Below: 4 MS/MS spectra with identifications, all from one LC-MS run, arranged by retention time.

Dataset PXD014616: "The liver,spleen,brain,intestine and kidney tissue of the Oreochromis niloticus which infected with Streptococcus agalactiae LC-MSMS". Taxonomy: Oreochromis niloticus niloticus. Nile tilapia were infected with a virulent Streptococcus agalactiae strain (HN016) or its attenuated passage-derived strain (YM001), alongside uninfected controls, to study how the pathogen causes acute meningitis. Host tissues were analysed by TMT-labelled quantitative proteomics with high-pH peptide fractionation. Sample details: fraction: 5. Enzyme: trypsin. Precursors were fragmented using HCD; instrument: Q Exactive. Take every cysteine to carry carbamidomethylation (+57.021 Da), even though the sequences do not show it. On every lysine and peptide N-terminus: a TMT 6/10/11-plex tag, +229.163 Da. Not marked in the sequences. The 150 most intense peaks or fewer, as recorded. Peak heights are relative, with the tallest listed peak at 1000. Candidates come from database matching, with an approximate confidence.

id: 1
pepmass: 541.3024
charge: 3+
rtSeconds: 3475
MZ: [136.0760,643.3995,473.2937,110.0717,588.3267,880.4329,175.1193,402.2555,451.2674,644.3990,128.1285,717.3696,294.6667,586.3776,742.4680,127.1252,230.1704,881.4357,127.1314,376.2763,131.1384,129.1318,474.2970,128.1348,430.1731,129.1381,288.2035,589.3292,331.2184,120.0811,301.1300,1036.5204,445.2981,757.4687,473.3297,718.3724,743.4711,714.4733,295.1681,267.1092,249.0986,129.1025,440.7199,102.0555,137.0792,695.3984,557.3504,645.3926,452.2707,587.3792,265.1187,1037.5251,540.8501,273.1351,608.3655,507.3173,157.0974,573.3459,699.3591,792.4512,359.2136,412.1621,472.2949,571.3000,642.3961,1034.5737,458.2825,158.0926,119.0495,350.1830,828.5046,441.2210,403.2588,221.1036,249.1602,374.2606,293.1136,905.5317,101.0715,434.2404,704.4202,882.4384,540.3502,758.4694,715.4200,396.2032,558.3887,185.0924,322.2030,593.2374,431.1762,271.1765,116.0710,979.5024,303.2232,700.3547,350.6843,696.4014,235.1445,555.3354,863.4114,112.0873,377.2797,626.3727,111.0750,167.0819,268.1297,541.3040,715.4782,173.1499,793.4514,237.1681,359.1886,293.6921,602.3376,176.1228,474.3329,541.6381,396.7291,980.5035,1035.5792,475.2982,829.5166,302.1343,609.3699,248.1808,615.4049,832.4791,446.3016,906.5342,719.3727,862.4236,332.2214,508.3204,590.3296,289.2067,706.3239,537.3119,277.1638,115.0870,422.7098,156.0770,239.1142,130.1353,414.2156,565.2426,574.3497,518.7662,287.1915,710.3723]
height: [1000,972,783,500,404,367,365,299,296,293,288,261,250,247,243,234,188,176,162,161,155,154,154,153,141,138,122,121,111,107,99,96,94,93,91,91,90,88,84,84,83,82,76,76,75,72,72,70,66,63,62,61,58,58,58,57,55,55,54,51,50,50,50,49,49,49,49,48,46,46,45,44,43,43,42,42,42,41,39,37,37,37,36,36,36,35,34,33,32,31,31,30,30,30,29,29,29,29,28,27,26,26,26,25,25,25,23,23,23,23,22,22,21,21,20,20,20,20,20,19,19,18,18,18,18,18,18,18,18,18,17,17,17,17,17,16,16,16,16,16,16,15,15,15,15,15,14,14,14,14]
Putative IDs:
1. TAALGVYEHYLR - 99%
Modifications: only the fixed ones
Precursor error: +1.7 ppm
Observed mass: 1620.885 Da
Residues whose order the peaks leave open: none
Peak identities:
- imm E, 102.0555
- imm H, 110.0717
- imm H iso1, 111.0750
- imm R-17, 112.0873
- reporter ion, 127.1252
- reporter ion, 127.1314
- reporter ion, 128.1285
- reporter ion, 128.1348
- internal GV-28, 129.1025
- reporter ion, 129.1318
- reporter ion, 129.1381
- reporter ion, 130.1353
- reporter ion, 131.1384
- imm Y, 136.0760
- imm Y iso1, 137.0792
- internal GV, 157.0974
- y1-17, 158.0926
- y1, 175.1193
- y1 iso1, 176.1228
- tag ion, 230.1704
- internal EH-28, 239.1142
- internal EH-18, 249.0986
- internal YE-28, 265.1187
- internal EH, 267.1092
- y2-17, 271.1765
- internal HY-28, 273.1351
- y2, 288.2035
- y2 iso1, 289.2067
- internal YE, 293.1136
- y4^2+, 294.6667
- y4^2+ iso1, 295.1681
- internal HY, 301.1300
- internal HY iso1, 302.1343
- a1, 303.2232
- b1, 331.2184
- b1 iso1, 332.2214
- y5-18^2+, 350.1830
- y5-18^2+ iso1, 350.6843
- y5^2+, 359.1886
- a2, 374.2606
- b2, 402.2555
- b2 iso1, 403.2588
- internal YEH-18, 412.1621
- internal HYL, 414.2156
- internal YEH, 430.1731
- internal YEH iso1, 431.1762
- y3-17, 434.2404
- y6^2+, 440.7199
- y6^2+ iso1, 441.2210
- a3, 445.2981
- a3 iso1, 446.3016
- y3, 451.2674
- y3 iso1, 452.2707
- b3, 473.2937
- b3 iso1, 474.2970
- b3 iso2, 475.2982
- y8^2+, 518.7662
- precursor^3+, 541.3040
- precursor^3+ iso1, 541.6381
- y4-17, 571.3000
- b4, 586.3776
- b4 iso1, 587.3792
- y4, 588.3267
- y4 iso1, 589.3292
- y4 iso2, 590.3296
- internal YEHY, 593.2374
- a5, 615.4049
- b5, 643.3995
- b5 iso1, 644.3990
- y5-18, 699.3591
- a6, 714.4733
- a6 iso1, 715.4782
- y5, 717.3696
- y5 iso1, 718.3724
- y5 iso2, 719.3727
- b6, 742.4680
- b6 iso1, 743.4711
- y6-18, 862.4236
- y6-17, 863.4114
- y6, 880.4329
- y6 iso1, 881.4357
- y6 iso2, 882.4384
- b7, 905.5317
- b7 iso1, 906.5342
- y7, 979.5024
- y7 iso1, 980.5035
- b8, 1034.5737
- b8 iso1, 1035.5792
- y8, 1036.5204
- y8 iso1, 1037.5251

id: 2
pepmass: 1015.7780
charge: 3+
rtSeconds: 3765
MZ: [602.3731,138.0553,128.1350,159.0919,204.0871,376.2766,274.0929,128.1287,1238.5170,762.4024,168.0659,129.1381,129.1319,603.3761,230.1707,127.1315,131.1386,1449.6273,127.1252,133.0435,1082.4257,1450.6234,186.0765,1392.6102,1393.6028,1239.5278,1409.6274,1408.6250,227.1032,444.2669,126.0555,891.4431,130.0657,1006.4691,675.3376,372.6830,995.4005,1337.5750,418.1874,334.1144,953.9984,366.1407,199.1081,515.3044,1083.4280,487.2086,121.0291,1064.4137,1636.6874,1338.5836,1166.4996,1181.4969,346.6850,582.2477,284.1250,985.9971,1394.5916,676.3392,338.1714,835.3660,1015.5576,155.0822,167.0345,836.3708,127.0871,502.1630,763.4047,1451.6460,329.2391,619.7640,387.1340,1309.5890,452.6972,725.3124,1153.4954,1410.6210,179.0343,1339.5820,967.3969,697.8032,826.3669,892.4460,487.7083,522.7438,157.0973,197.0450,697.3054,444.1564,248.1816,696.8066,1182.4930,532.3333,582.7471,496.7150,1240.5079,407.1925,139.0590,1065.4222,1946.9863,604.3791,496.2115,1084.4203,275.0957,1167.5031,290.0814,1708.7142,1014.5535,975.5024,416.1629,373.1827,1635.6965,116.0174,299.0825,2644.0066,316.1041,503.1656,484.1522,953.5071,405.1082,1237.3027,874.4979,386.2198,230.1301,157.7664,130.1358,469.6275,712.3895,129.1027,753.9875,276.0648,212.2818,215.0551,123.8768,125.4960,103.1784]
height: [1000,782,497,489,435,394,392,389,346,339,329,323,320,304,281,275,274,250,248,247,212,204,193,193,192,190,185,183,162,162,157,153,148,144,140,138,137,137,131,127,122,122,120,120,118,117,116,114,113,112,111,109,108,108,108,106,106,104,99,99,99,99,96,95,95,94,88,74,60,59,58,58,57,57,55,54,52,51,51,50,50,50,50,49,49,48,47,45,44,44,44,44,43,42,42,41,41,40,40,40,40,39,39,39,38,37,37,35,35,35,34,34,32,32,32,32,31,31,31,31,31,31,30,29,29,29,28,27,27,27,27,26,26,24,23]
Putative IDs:
1. VDACCCSVGVAWGPECDECPEK isolated at M+2 - 99%
Modifications: only the fixed ones
Protein's organism: Oreochromis niloticus
Observed mass: 3044.312 Da (M+2 peak)
Residues whose order the peaks leave open: P14-E15, P20-E21
Peak identities:
- internal GP-28, 127.0871
- reporter ion, 127.1252
- reporter ion, 127.1315
- reporter ion, 128.1287
- reporter ion, 128.1350
- internal VG-28, 129.1027
- reporter ion, 129.1319
- reporter ion, 129.1381
- reporter ion, 130.1358
- reporter ion, 131.1386
- imm C(cam), 133.0435
- internal GP, 155.0822
- internal VG, 157.0973
- imm W, 159.0919
- internal PE-28, 199.1081
- internal PE, 227.1032
- tag ion, 230.1707
- internal CD, 276.0648
- internal GPE, 284.1250
- internal EC, 290.0814
- b1, 329.2391
- y1, 376.2766
- internal PEC, 387.1340
- internal ECD, 405.1082
- internal GPEC, 444.1564
- b2, 444.2669
- internal PECD, 502.1630
- internal PECD iso1, 503.1656
- b3, 515.3044
- y3, 602.3731
- y3 iso1, 603.3761
- y3 iso2, 604.3791
- b4, 675.3376
- b4 iso1, 676.3392
- y9^2+, 696.8066
- y9^2+ iso1, 697.3054
- y9^2+ iso2, 697.8032
- y10^2+, 725.3124
- y4, 762.4024
- y4 iso1, 763.4047
- b5, 835.3660
- b5 iso1, 836.3708
- y5, 891.4431
- y5 iso1, 892.4460
- a6, 967.3969
- b6, 995.4005
- y6, 1006.4691
- b7-18, 1064.4137
- b7-18 iso1, 1065.4222
- b7, 1082.4257
- b7 iso1, 1083.4280
- a8, 1153.4954
- y7, 1166.4996
- y7 iso1, 1167.5031
- b8, 1181.4969
- b8 iso1, 1182.4930
- b9, 1238.5170
- b9 iso1, 1239.5278
- a10, 1309.5890
- b10, 1337.5750
- b10 iso1, 1338.5836
- b10 iso2, 1339.5820
- y9, 1392.6102
- y9 iso1, 1393.6028
- b11, 1408.6250
- b11 iso1, 1409.6274
- b11 iso2, 1410.6210
- y10, 1449.6273
- y10 iso1, 1450.6234
- y11, 1635.6965
- y11 iso1, 1636.6874

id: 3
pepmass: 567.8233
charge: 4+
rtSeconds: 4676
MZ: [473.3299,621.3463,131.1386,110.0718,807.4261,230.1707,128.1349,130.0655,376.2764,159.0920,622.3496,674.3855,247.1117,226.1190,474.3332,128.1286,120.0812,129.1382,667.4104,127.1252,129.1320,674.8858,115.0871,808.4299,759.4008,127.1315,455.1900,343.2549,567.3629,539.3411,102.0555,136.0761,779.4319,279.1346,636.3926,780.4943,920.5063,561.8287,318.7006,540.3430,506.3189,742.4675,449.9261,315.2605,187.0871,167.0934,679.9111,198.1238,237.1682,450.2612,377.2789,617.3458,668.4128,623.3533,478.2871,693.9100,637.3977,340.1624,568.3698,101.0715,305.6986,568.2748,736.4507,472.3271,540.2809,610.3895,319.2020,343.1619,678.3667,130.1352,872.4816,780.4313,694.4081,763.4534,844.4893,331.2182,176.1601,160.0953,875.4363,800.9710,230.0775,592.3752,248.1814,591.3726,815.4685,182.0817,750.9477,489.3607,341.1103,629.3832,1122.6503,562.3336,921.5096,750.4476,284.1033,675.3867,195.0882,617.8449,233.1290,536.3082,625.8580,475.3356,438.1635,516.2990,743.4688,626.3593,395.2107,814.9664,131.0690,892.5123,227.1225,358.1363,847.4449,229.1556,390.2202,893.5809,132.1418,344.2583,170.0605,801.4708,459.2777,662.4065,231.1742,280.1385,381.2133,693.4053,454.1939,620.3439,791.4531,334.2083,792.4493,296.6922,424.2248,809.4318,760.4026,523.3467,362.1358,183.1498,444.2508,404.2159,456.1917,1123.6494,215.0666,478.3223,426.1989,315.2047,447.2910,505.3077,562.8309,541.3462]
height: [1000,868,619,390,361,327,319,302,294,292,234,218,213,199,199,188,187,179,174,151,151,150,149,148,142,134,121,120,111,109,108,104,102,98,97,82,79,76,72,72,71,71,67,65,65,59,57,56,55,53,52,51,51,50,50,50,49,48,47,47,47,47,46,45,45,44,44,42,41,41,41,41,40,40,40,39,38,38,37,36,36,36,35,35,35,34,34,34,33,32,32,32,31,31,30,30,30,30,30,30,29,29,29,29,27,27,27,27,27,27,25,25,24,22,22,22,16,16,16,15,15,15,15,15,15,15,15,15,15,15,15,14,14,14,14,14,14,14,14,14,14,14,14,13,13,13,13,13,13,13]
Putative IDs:
1. IYDWIPQNDLLGHPK isolated at M+1 - 99%
Modifications: only the fixed ones
Observed mass: 2267.264 Da (M+1 peak)
Residues whose order the peaks leave open: N8-D9
Peak identities:
- imm Q, 101.0715
- imm H, 110.0718
- reporter ion, 127.1252
- reporter ion, 127.1315
- reporter ion, 128.1286
- reporter ion, 128.1349
- reporter ion, 129.1320
- reporter ion, 129.1382
- reporter ion, 130.1352
- reporter ion, 131.1386
- reporter ion iso1, 132.1418
- imm Y, 136.0761
- imm W, 159.0920
- imm W iso1, 160.0953
- internal GH-28, 167.0934
- internal GH, 195.0882
- internal PQ-28, 198.1238
- internal PQ, 226.1190
- internal PQ iso1, 227.1225
- internal ND, 230.0775
- tag ion, 230.1707
- tag ion iso1, 231.1742
- y2^2+, 237.1682
- y3^2+, 305.6986
- a1, 315.2605
- y4^2+, 334.2083
- internal PQN, 340.1624
- internal NDL, 343.1619
- b1, 343.2549
- b1 iso1, 344.2583
- internal QND, 358.1363
- y1, 376.2764
- y1 iso1, 377.2789
- y6^2+, 447.2910
- y10^3+, 449.9261
- y10^3+ iso1, 450.2612
- internal PQND, 455.1900
- internal PQND iso1, 456.1917
- y2, 473.3299
- y2 iso1, 474.3332
- y2 iso2, 475.3356
- a2, 478.3223
- b2, 506.3189
- y8^2+, 561.8287
- y8^2+ iso1, 562.3336
- y8^2+ iso2, 562.8309
- internal PQNDL, 568.2748
- y3-18, 592.3752
- y3, 610.3895
- y9-17^2+, 617.3458
- y9-17^2+ iso1, 617.8449
- b3, 621.3463
- b3 iso1, 622.3496
- b3 iso2, 623.3533
- y9^2+, 625.8580
- y9^2+ iso1, 626.3593
- y4, 667.4104
- y4 iso1, 668.4128
- y10^2+, 674.3855
- y10^2+ iso1, 674.8858
- y10^2+ iso2, 675.3867
- a4, 779.4319
- a4 iso1, 780.4313
- y5, 780.4943
- b4, 807.4261
- b4 iso1, 808.4299
- b4 iso2, 809.4318
- y12-18^2+, 814.9664
- y12-18^2+ iso1, 815.4685
- y13-18^2+, 872.4816
- a5, 892.5123
- y6, 893.5809
- b5, 920.5063
- b5 iso1, 921.5096
- y8, 1122.6503
- y8 iso1, 1123.6494

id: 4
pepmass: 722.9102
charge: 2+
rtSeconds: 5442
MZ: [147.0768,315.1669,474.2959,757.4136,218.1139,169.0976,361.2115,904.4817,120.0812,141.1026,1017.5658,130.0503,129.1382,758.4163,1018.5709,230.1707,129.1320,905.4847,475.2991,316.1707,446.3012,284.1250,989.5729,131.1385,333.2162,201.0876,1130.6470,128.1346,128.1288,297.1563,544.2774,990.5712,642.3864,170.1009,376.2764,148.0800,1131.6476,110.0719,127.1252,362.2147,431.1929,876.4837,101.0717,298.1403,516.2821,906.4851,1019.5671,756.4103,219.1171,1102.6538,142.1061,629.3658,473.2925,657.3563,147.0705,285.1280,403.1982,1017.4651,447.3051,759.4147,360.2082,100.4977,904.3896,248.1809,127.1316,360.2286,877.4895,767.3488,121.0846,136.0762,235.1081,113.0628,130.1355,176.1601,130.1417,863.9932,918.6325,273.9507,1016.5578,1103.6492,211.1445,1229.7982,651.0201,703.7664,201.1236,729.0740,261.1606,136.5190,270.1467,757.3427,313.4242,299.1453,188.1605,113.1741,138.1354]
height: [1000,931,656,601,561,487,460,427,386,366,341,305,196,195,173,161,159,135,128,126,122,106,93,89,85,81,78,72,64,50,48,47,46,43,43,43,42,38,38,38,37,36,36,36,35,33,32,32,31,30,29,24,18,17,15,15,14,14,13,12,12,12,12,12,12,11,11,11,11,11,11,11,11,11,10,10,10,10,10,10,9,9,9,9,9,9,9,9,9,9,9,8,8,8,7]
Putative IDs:
1. MIPADFLIPAQ - 99%
Modifications: only the fixed ones
Precursor error: +4.1 ppm
Protein's organism: Oreochromis niloticus
Observed mass: 1443.806 Da
Residues whose order the peaks leave open: P3-A4
Peak identities:
- imm Q, 101.0717
- imm F, 120.0812
- imm F iso1, 121.0846
- reporter ion, 127.1252
- reporter ion, 127.1316
- reporter ion, 128.1288
- reporter ion, 128.1346
- reporter ion, 129.1320
- reporter ion, 129.1382
- reporter ion, 130.1355
- reporter ion, 130.1417
- reporter ion, 131.1385
- internal PA-28, 141.1026
- internal PA-28 iso1, 142.1061
- y1, 147.0768
- y1 iso1, 148.0800
- internal PA, 169.0976
- internal PA iso1, 170.1009
- y2-17, 201.0876
- internal IP, 211.1445
- y2, 218.1139
- y2 iso1, 219.1171
- tag ion, 230.1707
- internal FL, 261.1606
- internal PAD, 284.1250
- internal PAD iso1, 285.1280
- y3-18, 297.1563
- y3-17, 298.1403
- y3-17 iso1, 299.1453
- y3, 315.1669
- y3 iso1, 316.1707
- a1, 333.2162
- b1, 361.2115
- b1 iso1, 362.2147
- internal PADF, 431.1929
- a2, 446.3012
- a2 iso1, 447.3051
- b2, 474.2959
- b2 iso1, 475.2991
- internal PADFL, 544.2774
- b4, 642.3864
- b5, 757.4136
- b5 iso1, 758.4163
- b5 iso2, 759.4147
- a6, 876.4837
- a6 iso1, 877.4895
- b6, 904.4817
- b6 iso1, 905.4847
- b6 iso2, 906.4851
- a7, 989.5729
- a7 iso1, 990.5712
- b7, 1017.5658
- b7 iso1, 1018.5709
- b7 iso2, 1019.5671
- a8, 1102.6538
- a8 iso1, 1103.6492
- b8, 1130.6470
- b8 iso1, 1131.6476